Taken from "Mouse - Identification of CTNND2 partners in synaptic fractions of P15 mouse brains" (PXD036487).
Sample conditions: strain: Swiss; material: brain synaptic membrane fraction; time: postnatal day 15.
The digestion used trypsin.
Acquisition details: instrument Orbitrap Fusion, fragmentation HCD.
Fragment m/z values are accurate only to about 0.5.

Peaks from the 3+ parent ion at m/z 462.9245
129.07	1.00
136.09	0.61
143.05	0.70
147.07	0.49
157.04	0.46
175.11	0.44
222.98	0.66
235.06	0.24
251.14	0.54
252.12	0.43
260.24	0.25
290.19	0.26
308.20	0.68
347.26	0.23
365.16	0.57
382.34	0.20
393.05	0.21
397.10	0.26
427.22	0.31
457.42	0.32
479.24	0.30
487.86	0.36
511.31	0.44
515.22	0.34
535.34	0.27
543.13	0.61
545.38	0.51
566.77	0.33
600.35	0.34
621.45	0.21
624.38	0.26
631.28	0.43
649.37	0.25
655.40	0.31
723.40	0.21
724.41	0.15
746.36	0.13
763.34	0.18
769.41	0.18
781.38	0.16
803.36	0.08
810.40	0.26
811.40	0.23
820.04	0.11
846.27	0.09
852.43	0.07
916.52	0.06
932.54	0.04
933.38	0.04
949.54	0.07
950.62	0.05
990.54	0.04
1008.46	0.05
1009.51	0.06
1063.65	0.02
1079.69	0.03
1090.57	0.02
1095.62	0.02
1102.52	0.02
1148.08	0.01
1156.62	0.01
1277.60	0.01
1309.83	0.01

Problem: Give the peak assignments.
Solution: {"y1-H2O": 129.07, "a2": 143.05, "y1": 147.07, "y2": 260.24, "b3-H2O": 290.19, "b3": 308.20, "b7^2": 382.34, "y7^2": 427.22, "y4": 511.31, "b5": 535.34, "y5": 624.38, "b6": 649.37, "b7-NH3": 746.36, "b7": 763.34, "y7": 852.43, "y8-NH3": 949.54, "y8-NH3 M+1": 950.62, "b9": 990.54, "y9": 1079.69}

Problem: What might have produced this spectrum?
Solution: GIHLNNNLNHLK (0.99)

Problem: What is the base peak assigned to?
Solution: m/z 129.07, ion y1-H2O, the last residue (K), charge 1+ after loss of water.